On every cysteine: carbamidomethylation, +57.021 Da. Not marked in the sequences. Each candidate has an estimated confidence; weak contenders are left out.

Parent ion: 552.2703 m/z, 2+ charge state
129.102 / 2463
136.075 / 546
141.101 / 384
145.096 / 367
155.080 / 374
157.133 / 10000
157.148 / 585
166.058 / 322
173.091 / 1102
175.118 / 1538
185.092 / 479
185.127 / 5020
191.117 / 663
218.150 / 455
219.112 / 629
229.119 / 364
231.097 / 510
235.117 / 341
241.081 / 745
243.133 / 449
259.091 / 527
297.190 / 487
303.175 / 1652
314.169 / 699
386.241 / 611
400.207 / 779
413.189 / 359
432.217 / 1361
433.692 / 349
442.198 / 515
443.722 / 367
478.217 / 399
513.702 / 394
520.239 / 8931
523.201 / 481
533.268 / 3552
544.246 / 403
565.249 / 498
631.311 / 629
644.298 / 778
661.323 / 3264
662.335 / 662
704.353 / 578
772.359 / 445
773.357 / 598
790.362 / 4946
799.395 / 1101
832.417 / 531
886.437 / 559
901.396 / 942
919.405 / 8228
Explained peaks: {"175.118": "y1 +R", "303.175": "y2 +Q", "432.217": "y3 +E", "533.268": "y4 +T", "661.323": "y5 +Q", "790.362": "y6 +E", "919.405": "y7 +E", "185.127": "b2 +AL", "314.169": "b3 +E", "644.298": "y5-NH3", "772.359": "y6-H2O", "901.396": "y7-H2O", "157.133": "a2", "231.097": "int TE", "241.081": "int EE-H2O", "243.133": "int LE", "259.091": "int EE"}
Putative peptide: ALEEQTEQR, very high
Mods: none | Calculated mass: 1102.5255 Da | Explained intensity: 61% | Bond coverage: 7 of 8 | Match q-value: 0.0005 | Organism: Caenorhabditis elegans | Precursor neutral mass: 1102.526 Da

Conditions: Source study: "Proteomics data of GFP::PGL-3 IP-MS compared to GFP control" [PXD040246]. Sample: Caenorhabditis elegans. The sample: material: embryos; treatment: heat stress (26 °C); extract: GFP-Trap immunoprecipitation. Proteolysis was carried out with trypsin. Recorded with HCD fragmentation (instrument: Orbitrap Exploris 480).